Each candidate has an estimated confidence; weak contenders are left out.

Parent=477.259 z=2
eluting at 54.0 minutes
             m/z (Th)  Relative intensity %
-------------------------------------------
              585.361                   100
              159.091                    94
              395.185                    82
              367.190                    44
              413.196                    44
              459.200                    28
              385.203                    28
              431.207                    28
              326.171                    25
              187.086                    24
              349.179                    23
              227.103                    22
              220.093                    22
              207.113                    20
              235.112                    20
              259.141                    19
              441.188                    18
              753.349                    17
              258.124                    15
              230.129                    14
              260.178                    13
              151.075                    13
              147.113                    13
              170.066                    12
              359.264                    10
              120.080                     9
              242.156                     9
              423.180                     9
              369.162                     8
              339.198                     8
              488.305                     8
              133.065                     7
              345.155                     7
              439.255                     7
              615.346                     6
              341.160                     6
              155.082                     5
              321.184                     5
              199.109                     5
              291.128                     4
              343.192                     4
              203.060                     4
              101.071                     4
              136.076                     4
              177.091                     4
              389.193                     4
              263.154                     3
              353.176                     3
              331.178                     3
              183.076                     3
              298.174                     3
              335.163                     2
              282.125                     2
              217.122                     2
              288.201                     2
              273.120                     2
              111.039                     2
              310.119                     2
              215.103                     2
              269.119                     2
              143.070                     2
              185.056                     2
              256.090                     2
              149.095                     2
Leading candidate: [Gln->pyro-Glu]-QAWPEVLK, 95%
Mods: cyclisation to pyroglutamate on the N-terminus
Molecular formula: C46H68N10O12
Theoretical neutral mass: 952.5018 Da
Matched intensity: 31%
Bonds covered: 5 of 7
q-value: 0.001
Observed mass: 952.503 Da
Residues whose order the peaks leave open: Q1-A2, V6-L7
Ion assignments:
101.071: Imm-Q
147.113: y1
155.082: a2
159.091: Imm-W
183.076: b2
326.171: int. PEV
341.160: a3
359.264: y3
369.162: b3
439.255: int. PEVL
488.305: y4
585.361: y5

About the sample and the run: Digestion protease: trypsin.